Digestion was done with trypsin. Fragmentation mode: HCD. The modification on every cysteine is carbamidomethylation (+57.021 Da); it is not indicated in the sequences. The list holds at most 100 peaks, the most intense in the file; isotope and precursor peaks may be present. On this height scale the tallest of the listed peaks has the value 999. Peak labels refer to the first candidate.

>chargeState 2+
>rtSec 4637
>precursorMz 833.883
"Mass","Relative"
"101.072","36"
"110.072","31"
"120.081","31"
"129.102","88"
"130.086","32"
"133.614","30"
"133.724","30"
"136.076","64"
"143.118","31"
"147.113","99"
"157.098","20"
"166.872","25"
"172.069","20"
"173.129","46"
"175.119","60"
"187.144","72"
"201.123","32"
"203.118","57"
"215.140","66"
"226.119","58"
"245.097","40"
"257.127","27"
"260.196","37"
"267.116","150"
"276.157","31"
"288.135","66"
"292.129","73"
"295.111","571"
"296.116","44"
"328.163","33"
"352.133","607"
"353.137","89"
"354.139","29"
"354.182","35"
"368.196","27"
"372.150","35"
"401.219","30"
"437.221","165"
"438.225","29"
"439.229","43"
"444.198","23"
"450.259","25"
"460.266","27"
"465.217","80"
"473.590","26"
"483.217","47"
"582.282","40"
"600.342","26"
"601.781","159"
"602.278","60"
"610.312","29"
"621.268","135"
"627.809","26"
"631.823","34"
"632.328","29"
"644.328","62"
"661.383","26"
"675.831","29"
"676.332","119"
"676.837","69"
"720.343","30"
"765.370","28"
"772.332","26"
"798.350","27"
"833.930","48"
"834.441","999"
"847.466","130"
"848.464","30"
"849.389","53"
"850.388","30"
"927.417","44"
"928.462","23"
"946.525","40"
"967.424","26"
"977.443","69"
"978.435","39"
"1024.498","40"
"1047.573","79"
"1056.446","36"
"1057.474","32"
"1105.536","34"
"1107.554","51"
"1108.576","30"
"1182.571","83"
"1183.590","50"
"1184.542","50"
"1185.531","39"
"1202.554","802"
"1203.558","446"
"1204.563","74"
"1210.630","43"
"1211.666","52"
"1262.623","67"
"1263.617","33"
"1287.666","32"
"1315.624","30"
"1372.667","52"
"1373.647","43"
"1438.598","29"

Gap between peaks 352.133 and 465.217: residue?
The gap comes to 113.084. The residue that fits is leucine or isoleucine (L/I), residue mass 113.084.

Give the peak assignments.
m/z 101.072: imm Q
m/z 120.081: imm F
m/z 129.102: y1-H2O
m/z 130.086: y1-NH3
m/z 147.113: y1
m/z 226.119: internal PQ
m/z 257.127: internal QQ
m/z 267.116: a2
m/z 276.157: y2
m/z 288.135: b3-CH4SO
m/z 295.111: b2
m/z 296.116: b2 13C
m/z 352.133: b3
m/z 353.137: b3 13C
m/z 354.139: b3 13C2
m/z 401.219: b4-CH4SO
m/z 437.221: a4
m/z 438.225: a4 13C
m/z 465.217: b4
m/z 483.217: internal PQQE
m/z 601.781: y10²⁺
m/z 602.278: y10²⁺ 13C
m/z 621.268: y5
m/z 720.343: y6
m/z 849.389: y7
m/z 850.388: y7 13C
m/z 977.443: y8
m/z 1184.542: y10-H2O
m/z 1185.531: y10-NH3
m/z 1202.554: y10
m/z 1203.558: y10 13C
m/z 1204.563: y10 13C2
m/z 1372.667: y12

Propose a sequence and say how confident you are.
M(ox)FGLPQQEVSEEEK (99%)

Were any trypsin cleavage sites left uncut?
Zero missed sites.

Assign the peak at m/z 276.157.
The peak at m/z 276.157 is the ion y2, which here means the last 2 residues (EK), charge 1+.

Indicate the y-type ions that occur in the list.
y1, y2, y5, y6, y7, y8, y10 and y12.

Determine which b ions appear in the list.
b2, b3 and b4.